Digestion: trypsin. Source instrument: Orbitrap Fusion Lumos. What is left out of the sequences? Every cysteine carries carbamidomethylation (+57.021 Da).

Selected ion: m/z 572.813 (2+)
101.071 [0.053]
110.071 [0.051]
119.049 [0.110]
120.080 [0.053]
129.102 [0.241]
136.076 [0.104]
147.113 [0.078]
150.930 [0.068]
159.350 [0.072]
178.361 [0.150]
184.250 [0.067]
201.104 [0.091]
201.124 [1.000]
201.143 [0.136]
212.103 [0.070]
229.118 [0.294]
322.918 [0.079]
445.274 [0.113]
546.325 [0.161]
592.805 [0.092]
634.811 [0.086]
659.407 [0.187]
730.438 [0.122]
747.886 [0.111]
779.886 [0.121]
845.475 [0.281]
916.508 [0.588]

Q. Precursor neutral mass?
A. Using (m/z − 1.00728) × 2, the mass is 1143.611 Da.

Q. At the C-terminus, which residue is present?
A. Lysine, written K.

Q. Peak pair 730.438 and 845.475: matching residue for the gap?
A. Here the gap is 115.037, a match for aspartate (D) with its residue mass of 115.027.

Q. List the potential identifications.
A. DIADAITAAGVK
Confidence: 0.99
Close rivals: none in contention

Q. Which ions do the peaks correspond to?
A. 129.102 = y1-18; 147.113 = y1; 201.124 = a2; 229.118 = b2; 445.274 = y5; 546.325 = y6; 659.407 = y7; 730.438 = y8; 845.475 = y9; 916.508 = y10

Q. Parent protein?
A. Large ribosomal subunit protein bL9 (rplI, Q9KUY9), residues 98 to 109.

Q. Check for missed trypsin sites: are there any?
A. No missed sites.

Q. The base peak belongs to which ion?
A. m/z 201.124 is a2: the first 2 residues (DI), charge 1+, minus CO.